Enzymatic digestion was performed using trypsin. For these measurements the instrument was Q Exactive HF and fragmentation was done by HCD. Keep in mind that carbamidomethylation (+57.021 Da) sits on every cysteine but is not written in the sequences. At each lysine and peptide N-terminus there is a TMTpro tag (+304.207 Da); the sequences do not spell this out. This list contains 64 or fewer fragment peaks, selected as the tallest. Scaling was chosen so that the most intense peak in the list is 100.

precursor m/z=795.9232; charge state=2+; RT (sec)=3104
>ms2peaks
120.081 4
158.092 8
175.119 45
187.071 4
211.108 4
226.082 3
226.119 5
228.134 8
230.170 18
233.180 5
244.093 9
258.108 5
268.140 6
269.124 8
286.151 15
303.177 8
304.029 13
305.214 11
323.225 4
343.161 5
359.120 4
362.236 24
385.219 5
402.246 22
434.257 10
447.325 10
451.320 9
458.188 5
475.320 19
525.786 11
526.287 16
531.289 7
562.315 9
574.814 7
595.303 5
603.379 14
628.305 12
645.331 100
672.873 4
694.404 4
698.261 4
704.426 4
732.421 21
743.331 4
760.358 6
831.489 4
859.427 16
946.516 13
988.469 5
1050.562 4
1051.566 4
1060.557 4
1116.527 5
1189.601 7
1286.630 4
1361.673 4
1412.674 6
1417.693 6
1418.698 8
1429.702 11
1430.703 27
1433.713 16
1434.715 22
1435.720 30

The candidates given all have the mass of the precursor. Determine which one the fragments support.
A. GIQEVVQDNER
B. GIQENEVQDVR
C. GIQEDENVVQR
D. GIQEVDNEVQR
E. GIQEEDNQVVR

Choose D, GIQEVDNEVQR.

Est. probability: 0.99
Marked peaks: 158.092 (y1-NH3), 175.119 (y1), 226.082 (int. NE-H2O), 228.134 (int. VQ), 244.093 (int. NE), 258.108 (int. QE), 286.151 (y2-NH3), 303.177 (y2), 305.214 (tag ion), 343.161 (int. NEV), 359.120 (int. DNE), 362.236 (b1), 385.219 (y3-NH3), 402.246 (y3), 447.325 (a2), 458.188 (int. EVDN), 475.320 (b2), 531.289 (y4), 603.379 (b3), 628.305 (y5-NH3), 645.331 (y5), 704.426 (a4), 732.421 (b4), 743.331 (y6-NH3), 760.358 (y6), 831.489 (b5), 859.427 (y7), 946.516 (b6), 988.469 (y8), 1060.557 (b7), 1116.527 (y9), 1189.601 (b8)